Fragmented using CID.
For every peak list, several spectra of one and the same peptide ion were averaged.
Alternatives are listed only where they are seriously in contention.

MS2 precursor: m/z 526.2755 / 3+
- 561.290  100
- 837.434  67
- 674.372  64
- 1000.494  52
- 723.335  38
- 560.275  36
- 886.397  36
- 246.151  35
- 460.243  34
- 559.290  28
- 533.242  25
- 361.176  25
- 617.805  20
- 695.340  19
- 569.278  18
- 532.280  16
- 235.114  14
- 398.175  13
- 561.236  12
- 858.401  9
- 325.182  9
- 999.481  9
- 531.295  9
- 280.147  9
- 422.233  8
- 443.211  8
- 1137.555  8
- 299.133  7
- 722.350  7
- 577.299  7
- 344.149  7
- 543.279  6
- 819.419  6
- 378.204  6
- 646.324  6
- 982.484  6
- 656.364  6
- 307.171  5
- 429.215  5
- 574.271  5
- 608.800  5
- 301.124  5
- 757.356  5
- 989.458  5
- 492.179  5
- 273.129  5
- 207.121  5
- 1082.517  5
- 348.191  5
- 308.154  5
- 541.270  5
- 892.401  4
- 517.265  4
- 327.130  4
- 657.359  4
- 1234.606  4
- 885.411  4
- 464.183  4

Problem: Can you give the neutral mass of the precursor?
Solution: Evaluating 3 × (m/z − 1.00728) gives 1575.805 Da.

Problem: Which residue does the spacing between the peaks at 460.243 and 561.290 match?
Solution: The residue matching the gap of 101.047 is threonine (T), residue mass 101.048.

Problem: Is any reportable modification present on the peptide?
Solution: None.

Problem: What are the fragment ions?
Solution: {"207.121": "int PH-CO", "235.114": "int PH", "246.151": "y2", "273.129": "int HY-CO", "280.147": "b5-H2O²⁺", "299.133": "int YY-CO", "301.124": "int HY", "325.182": "b3-H2O", "327.130": "int YY", "344.149": "y3-NH3", "348.191": "int IPH", "361.176": "y3", "398.175": "int PHY", "422.233": "b4-H2O", "460.243": "y4", "464.183": "int HYY", "543.279": "y5-H2O", "560.275": "b5-NH3", "561.236": "int PHYY", "561.290": "y5", "569.278": "y9²⁺", "577.299": "b5", "617.805": "y10²⁺", "656.364": "y6-H2O", "657.359": "y6-H2O iso1", "674.372": "y6", "722.350": "b6-H2O", "723.335": "b6-NH3", "819.419": "y7-H2O", "837.434": "y7", "885.411": "b7-H2O", "886.397": "b7-NH3", "982.484": "y8-H2O", "999.481": "b8-NH3", "1000.494": "y8", "1137.555": "y9", "1234.606": "y10"}

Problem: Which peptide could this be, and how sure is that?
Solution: QTIPHYYLTVDAR (prob. 99%)

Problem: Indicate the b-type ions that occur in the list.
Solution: b5.